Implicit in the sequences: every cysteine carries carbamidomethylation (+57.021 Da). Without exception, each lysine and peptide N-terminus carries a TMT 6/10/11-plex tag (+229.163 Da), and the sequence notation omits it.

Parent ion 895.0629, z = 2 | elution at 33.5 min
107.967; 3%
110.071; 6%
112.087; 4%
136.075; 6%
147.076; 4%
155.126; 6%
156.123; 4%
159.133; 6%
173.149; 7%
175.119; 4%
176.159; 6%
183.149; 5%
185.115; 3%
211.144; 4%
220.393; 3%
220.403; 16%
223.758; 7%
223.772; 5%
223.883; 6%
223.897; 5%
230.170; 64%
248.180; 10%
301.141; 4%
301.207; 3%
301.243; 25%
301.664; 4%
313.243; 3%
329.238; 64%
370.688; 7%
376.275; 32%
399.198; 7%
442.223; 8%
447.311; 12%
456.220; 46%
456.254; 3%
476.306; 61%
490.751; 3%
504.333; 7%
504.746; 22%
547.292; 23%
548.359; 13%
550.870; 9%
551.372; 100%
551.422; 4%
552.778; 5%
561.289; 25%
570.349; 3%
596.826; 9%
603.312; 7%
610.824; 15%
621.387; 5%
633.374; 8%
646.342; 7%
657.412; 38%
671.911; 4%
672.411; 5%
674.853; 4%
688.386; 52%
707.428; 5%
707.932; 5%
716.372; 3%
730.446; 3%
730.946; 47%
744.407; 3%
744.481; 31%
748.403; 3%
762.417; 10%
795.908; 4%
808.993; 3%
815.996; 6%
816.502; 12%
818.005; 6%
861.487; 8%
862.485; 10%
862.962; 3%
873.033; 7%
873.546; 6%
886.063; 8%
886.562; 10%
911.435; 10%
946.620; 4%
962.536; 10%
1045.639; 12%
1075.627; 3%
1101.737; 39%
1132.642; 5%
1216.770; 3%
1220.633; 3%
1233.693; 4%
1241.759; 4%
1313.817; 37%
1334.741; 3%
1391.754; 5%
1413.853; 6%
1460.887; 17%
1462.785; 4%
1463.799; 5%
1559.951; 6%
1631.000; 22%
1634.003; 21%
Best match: VFPDKPVTAK - 99%
Modified residues: only the fixed ones
Monoisotopic mass: 1788.1118 Da
Matched intensity: 56%
Backbone bonds with an ion: 8 of 9
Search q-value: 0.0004
Species: Oceanidesulfovibrio marinus
Measured neutral mass: 1788.111 Da
Residues whose order the peaks leave open: P6-V7
Assignments:
intact tag	230.170
a1	301.243
b1	329.238
y1	376.275
y2	447.311
b2	476.306
y3	548.359
y6 2+	551.372
b7 2+	621.387
y8 2+	657.412
b8 2+	671.911
b8 2+ 13C	672.411
b4	688.386
b9 2+	707.428
b9 2+ 13C	707.932
y9 2+	730.946
y5	744.481
precursor-H2O 2+	886.063
precursor-H2O 2+ 13C	886.562
b5	1045.639
y6	1101.737
y7	1216.770
b7	1241.759
y8	1313.817
b9	1413.853
y9	1460.887

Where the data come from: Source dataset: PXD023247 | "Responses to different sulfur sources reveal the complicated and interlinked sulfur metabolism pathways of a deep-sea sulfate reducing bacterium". The origin of the sample is Oceanidesulfovibrio marinus. The sample: run type: fraction series; strain: CS1; material: cells. Proteins were subjected to digestion with trypsin. The fragmentation method was HCD, and the measurements were made on Q Exactive Plus.